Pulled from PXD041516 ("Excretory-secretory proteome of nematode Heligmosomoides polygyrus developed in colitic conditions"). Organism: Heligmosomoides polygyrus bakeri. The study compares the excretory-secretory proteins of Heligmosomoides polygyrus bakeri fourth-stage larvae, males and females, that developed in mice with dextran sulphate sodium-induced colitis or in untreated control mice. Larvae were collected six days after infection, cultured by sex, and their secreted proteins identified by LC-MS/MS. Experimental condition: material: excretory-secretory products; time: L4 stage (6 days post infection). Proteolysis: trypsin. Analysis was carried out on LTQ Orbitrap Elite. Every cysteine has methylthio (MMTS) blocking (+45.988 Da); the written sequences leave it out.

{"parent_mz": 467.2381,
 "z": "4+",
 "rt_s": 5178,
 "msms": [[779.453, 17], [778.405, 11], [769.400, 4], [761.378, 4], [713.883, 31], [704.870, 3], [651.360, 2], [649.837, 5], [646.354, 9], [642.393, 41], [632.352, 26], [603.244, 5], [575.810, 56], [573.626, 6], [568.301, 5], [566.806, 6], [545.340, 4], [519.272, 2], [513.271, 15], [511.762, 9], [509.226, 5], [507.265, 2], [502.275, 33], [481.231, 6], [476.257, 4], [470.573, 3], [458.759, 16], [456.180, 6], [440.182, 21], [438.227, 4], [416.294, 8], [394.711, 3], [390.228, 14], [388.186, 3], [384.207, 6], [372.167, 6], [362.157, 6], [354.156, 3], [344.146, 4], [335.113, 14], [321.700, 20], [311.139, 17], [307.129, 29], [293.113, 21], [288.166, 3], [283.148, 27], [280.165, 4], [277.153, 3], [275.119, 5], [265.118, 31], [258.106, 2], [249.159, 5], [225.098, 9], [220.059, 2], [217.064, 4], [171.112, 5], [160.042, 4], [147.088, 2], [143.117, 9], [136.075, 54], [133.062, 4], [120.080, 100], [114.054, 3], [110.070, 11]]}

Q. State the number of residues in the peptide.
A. It contains 14 residues.

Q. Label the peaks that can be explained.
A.
416.294: y3 +LRK
545.340: y4 +E
642.393: y5 +P
321.700: y5++
779.453: y6 +H
390.228: y6++
458.759: y7++ +H
502.275: y8++ +S
575.810: y9++ +F
384.207: y9+++
632.352: y10++ +L
713.883: y11++ +Y
476.257: y11+++
778.405: y12++ +E
519.272: y12+++
573.626: y13+++ +Y
311.139: b2 +FY
440.182: b3 +E
603.244: b4 +Y
566.806: y9-H2O++
769.400: y12-H2O++
283.148: a2
225.098: internal SH
249.159: internal YL-CO
265.118: internal YE-CO
277.153: internal YL
293.113: internal YE
344.146: internal SHH-H2O
354.156: internal FSH-H2O
362.157: internal SHH
372.167: internal FSH
456.180: internal YEY
509.226: internal FSHH
110.070: imm H
120.080: imm F
136.075: imm Y

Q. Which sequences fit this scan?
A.
1. FYEYLFSHHPELRK - 0.99

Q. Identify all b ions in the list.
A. b2, b3 and b4.

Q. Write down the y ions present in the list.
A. y3, y4, y5, y6, y7, y8, y9, y10, y11, y12 and y13.

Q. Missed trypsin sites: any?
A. The chain stayed uncut after R13, which makes 1.